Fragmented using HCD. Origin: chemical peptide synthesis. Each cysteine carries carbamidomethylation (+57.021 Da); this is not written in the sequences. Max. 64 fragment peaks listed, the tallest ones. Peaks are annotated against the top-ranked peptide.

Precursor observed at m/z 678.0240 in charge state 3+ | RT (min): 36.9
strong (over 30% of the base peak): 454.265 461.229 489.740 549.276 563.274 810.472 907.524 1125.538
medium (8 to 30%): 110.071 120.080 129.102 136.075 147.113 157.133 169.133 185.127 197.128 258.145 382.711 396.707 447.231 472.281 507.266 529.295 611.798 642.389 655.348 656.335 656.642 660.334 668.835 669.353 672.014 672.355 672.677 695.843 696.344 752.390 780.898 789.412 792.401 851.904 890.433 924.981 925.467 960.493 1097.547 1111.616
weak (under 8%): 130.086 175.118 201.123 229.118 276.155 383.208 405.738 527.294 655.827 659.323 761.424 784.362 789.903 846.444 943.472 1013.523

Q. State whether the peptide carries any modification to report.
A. No reportable modification.

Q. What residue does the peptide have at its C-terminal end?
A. Lysine (K).

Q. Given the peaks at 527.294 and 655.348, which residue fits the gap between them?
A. A gap of 128.054 fits glutamine (Q), residue mass 128.059.

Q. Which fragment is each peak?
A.
147.11  y1 +K
276.16  y2 +E
472.28  y4 +PV
529.30  y5 +G
642.39  y6 +L
810.47  y8 +PA
405.74  y8²⁺
907.52  y9 +P
454.27  y9²⁺
1111.62  y11 +GF
527.29  b4
655.35  b5 +Q
792.40  b6 +H
396.71  b6²⁺
461.23  b7²⁺ +E
489.74  b8²⁺ +G
1125.54  b9 +F
563.27  b9²⁺
611.80  b10²⁺ +P
660.33  b11²⁺ +P
695.84  b12²⁺ +A
752.39  b13²⁺ +L
780.90  b14²⁺ +G
943.47  b17²⁺ +PVE
129.10  y1-H2O
130.09  y1-NH3
258.15  y2-H2O
1097.55  a9
672.01  parent-H2O³⁺
672.36  parent-NH3³⁺
157.13  internal AL-CO
169.13  internal PV-CO
185.13  internal AL
197.13  internal PV
201.12  internal VE-CO
229.12  internal VE
507.27  internal LQQH
110.07  Imm-H
120.08  Imm-F
696.34  b12²⁺+i

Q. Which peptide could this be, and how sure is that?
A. RELQQHEGFPPALGPVEK (prob. 99%)

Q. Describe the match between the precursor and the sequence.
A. The mass error is -1.8 ppm, as the calculated m/z is 678.0252.

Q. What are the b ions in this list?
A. b4, b5, b6, b7, b8, b9, b10, b11, b12, b13, b14 and b17.

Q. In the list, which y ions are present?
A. y1, y2, y4, y5, y6, y8, y9 and y11.

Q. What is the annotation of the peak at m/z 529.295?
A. Peak at m/z 529.295, assigned y5: the last 5 residues (GPVEK), charge 1+.